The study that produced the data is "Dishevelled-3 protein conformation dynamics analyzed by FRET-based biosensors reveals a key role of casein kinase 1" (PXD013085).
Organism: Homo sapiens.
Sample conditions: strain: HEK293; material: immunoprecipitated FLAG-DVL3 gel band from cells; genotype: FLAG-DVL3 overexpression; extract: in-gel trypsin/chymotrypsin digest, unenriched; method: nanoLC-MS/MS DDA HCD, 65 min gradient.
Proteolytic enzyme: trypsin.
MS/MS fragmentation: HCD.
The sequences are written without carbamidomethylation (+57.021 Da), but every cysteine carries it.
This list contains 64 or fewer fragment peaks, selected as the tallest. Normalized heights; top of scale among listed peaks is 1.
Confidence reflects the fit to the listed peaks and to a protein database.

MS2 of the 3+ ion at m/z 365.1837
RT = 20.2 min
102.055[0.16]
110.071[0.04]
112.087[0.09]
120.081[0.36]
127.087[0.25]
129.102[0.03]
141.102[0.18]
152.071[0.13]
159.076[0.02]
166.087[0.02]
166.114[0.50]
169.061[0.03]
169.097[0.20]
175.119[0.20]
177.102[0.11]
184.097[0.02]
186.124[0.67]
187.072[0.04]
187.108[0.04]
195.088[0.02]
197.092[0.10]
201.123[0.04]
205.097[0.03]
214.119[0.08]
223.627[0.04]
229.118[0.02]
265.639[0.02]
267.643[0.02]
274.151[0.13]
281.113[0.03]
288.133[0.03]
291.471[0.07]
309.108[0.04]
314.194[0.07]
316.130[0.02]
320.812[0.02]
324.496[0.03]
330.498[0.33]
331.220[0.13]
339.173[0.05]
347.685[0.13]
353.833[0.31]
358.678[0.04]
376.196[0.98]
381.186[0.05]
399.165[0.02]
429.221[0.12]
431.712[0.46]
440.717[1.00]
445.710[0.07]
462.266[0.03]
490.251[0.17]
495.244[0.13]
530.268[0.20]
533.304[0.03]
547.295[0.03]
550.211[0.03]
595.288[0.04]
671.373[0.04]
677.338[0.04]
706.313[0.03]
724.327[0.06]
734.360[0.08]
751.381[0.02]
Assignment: NVEGFTDRR
Probability: 99%
Runners-up: none close
Modifications: none; Elemental formula: C45H72N16O16; Calculated monoisotopic mass: 1092.5312 Da; Precursor error: -1.8 ppm; Cleavages seen: 8 of 8; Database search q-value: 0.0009; Taxon: Homo sapiens; Observed mass: 1092.529 Da; Cleavage: one end was not made by the enzyme; Order taken from the database: none
Explained peaks: y7^2+ at 440.72; y6^2+ at 376.20; a2 at 186.12; y2^2+ at 166.11; y7-H2O^2+ at 431.71; imm(F) at 120.08; y4-NH3 at 530.27; y1 at 175.12; y8^2+ at 490.25; imm(E) at 102.06; y2 at 331.22; y4^2+ at 274.15; y5^2+ at 347.69; y3-NH3 at 429.22; internal-GF-CO at 177.10; b2-NH3 at 197.09; imm(R-NH3) at 112.09; b2 at 214.12; y6-NH3 at 734.36; y2-NH3 at 314.19; y5-NH3^2+ at 339.17; y3^2+ at 223.63; internal-VE-CO at 201.12; internal-EG at 187.07; y5-NH3 at 677.34; internal-GF at 205.10; internal-EG-H2O at 169.06; y4 at 547.30; internal-EG-CO at 159.08; internal-VE at 229.12; y4-NH3^2+ at 265.64; y6 at 751.38